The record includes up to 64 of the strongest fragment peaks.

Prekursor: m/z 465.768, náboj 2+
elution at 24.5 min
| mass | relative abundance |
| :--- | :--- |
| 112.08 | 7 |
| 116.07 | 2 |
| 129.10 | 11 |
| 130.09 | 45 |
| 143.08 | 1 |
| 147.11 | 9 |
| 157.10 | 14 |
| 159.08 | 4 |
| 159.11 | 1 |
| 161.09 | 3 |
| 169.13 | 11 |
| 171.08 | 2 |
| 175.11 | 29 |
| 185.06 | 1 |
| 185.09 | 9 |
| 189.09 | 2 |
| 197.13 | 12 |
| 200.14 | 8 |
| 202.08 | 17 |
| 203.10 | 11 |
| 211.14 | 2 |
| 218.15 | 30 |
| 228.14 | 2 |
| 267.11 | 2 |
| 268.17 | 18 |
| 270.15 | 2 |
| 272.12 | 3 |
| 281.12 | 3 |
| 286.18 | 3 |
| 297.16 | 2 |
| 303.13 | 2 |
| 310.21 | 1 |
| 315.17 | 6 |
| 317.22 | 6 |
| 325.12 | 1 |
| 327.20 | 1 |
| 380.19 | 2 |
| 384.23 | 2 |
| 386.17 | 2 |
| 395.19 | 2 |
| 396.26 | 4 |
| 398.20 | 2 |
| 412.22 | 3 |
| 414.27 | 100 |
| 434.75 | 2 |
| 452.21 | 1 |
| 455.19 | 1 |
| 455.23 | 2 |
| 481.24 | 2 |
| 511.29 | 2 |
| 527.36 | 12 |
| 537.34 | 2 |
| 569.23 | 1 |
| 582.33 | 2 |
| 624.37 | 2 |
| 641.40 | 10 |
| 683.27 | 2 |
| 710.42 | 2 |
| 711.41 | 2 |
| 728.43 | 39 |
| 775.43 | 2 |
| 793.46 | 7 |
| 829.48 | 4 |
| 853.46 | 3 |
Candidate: TTSNIPVAK (prob. 99%)
Molecular formula: C40H71N11O14; Monoisotopic mass: 929.5182 Da; Explained intensity: 84%; Bond coverage: 8 of 8; Protein's organism: Homo sapiens; Residues whose order the peaks leave open: none
Annotated peaks: 147.11 [y1], 218.15 [y2], 317.22 [y3], 414.27 [y4], 527.36 [y5], 641.40 [y6], 728.43 [y7], 829.48 [y8], 203.10 [b2], 129.10 [y1-H2O], 130.09 [y1-NH3], 200.14 [y2-H2O], 396.26 [y4-H2O], 624.37 [y6-NH3], 710.42 [y7-H2O], 711.41 [y7-NH3], 185.09 [b2-H2O], 272.12 [b3-H2O], 386.17 [b4-H2O], 175.11 [a2], 161.09 [TS-CO internal], 169.13 [PV-CO internal], 171.08 [TS-H2O internal], 189.09 [TS internal], 197.13 [PV internal], 202.08 [SN internal], 211.14 [IP internal], 228.14 [NI internal], 268.17 [PVA internal], 297.16 [SNI-H2O internal], 303.13 [TSN internal], 310.21 [IPV internal], 315.17 [SNI internal], 412.22 [SNIP internal]

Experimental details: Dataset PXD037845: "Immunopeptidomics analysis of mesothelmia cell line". organism=Homo sapiens. The analysis was done without digesting the sample with a protease. What were the spectra measured on? Orbitrap Fusion.